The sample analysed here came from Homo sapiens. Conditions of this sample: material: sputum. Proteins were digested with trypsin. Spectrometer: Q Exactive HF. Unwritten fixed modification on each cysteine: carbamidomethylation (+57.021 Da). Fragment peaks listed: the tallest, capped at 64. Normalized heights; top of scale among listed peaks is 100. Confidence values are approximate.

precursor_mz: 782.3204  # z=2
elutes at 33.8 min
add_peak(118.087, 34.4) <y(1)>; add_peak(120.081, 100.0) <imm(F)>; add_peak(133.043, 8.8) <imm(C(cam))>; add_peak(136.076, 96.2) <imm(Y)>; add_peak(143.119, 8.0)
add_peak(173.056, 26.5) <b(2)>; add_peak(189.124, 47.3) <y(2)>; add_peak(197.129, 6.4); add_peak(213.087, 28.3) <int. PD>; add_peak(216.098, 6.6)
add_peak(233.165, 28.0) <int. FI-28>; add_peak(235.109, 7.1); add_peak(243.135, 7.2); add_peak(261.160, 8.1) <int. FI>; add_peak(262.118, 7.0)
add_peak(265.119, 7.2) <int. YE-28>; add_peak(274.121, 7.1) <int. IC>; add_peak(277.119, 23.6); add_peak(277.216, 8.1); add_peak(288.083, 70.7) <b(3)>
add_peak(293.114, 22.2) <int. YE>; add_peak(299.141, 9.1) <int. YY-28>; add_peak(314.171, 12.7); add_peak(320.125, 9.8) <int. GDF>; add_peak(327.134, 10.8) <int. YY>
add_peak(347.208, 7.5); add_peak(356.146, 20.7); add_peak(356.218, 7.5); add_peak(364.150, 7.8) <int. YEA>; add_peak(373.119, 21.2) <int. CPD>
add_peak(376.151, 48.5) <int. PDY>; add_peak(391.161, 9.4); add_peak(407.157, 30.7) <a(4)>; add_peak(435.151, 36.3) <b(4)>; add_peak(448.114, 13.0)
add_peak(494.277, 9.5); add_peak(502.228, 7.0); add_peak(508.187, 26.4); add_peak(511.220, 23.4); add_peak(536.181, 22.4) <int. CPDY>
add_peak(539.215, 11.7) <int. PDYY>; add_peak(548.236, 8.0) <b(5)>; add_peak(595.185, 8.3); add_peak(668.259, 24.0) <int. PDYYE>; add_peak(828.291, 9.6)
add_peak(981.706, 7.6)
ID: DGDFICPDYYEAV
Match confidence: 0.99
Also possible: none
PTMs: only the fixed ones
Chemical formula: C70H94N14O25S
Theoretical neutral mass: 1562.6235 Da
Precursor mass error: +1.7 ppm
Protein: Serine protease inhibitor Kazal-type 5 (SPINK5, Q9NQ38)
Organism: Homo sapiens
Observed mass: 1562.626 Da
Order taken from the database: D1-G2, C6-E11